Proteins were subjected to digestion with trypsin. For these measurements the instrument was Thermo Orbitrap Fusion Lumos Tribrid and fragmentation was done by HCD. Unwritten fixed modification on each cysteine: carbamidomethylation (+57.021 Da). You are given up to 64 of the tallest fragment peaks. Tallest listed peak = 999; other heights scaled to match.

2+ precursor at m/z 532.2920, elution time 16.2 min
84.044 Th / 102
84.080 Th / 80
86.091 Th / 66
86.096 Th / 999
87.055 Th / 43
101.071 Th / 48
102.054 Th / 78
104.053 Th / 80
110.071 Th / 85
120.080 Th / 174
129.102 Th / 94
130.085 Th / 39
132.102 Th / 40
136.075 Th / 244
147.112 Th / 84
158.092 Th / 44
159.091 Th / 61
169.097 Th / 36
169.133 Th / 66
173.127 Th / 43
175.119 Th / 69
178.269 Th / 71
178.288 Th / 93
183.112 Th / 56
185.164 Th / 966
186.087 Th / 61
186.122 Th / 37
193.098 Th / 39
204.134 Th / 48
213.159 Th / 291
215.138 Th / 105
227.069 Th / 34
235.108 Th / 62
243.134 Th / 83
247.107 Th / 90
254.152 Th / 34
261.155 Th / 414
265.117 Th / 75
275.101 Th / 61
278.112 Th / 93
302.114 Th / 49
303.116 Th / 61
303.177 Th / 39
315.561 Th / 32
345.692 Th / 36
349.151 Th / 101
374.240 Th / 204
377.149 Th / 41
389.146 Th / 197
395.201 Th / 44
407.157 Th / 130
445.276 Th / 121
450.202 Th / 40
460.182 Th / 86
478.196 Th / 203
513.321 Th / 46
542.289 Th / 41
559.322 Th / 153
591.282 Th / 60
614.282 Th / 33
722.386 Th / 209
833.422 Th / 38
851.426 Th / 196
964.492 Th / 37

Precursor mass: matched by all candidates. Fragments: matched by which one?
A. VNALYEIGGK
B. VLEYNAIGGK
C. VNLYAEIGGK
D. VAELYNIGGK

B, which is VLEYNAIGGK. The b and y ion matches total 5 for A, 9 for B, 5 for C and 5 for D.

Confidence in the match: near certain
Identified fragments: 84.044: immonium E-H2O, 84.080: immonium K-NH3, 86.096: immonium L/I, 87.055: immonium N, 102.054: immonium E, 129.102: y1-H2O, 130.085: y1-NH3, 136.075: immonium Y, 147.112: y1, 158.092: internal-NA-CO, 185.164: a2, 186.087: internal-NA, 186.122: y2-H2O, 204.134: y2, 213.159: b2, 215.138: internal-LE-CO, 243.134: internal-LE, 261.155: y3, 278.112: internal-YN, 349.151: internal-YNA, 374.240: y4, 389.146: internal-EYN-H2O, 407.157: internal-EYN, 445.276: y5, 478.196: internal-EYNA, 542.289: y6-NH3, 559.322: y6, 722.386: y7, 833.422: y8-H2O, 851.426: y8